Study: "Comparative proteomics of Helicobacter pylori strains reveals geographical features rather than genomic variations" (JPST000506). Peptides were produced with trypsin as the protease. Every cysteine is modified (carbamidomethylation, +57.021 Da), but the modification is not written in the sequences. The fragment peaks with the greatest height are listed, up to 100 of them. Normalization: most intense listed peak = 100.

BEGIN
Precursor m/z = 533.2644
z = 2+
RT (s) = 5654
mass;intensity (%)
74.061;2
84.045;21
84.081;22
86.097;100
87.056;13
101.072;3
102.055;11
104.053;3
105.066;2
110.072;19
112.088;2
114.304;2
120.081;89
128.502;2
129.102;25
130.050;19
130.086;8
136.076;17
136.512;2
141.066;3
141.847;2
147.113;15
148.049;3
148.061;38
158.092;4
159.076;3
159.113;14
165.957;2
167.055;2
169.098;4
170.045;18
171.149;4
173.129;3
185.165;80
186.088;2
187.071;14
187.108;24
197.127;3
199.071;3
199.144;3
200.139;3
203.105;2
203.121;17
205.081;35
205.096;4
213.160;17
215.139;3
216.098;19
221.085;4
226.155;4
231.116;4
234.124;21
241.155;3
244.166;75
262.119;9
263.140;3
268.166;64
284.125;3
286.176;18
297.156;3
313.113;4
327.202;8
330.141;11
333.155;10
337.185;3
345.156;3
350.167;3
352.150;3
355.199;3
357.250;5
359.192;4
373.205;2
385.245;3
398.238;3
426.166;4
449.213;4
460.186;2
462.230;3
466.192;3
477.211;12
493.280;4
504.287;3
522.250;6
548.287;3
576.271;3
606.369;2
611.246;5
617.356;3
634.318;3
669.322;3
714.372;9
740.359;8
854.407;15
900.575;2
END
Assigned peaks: y1 at 148.061; y2 at 205.081; y3 at 352.150; y4 at 466.192; b2 at 187.108; b3 at 286.176; b4 at 385.245; b7 at 714.372; y1-H2O at 130.050; y2-H2O at 187.071; b2-H2O at 169.098; b3-H2O at 268.166; a2 at 159.113; a4 at 357.250; internal SQN at 330.141; internal SVVS at 373.205; internal SQNF at 477.211; immonium E-H2O at 84.045; immonium N at 87.056; immonium Q at 101.072; immonium E at 102.055; immonium F at 120.081
Putative IDs:
#1 VSVVSQNFGE - 0.99
Mass error: +0.4 ppm
Bond coverage: 7 of 9
Protein's organism: Helicobacter pylori
Looks chimeric with: LVNAFYDPK (2+), giving y1 at 147.113; b2 at 213.160; y2 at 244.166; b3 at 327.202; y3 at 359.192; b4 at 398.238; y5 at 669.322; y6 at 740.359; y7 at 854.407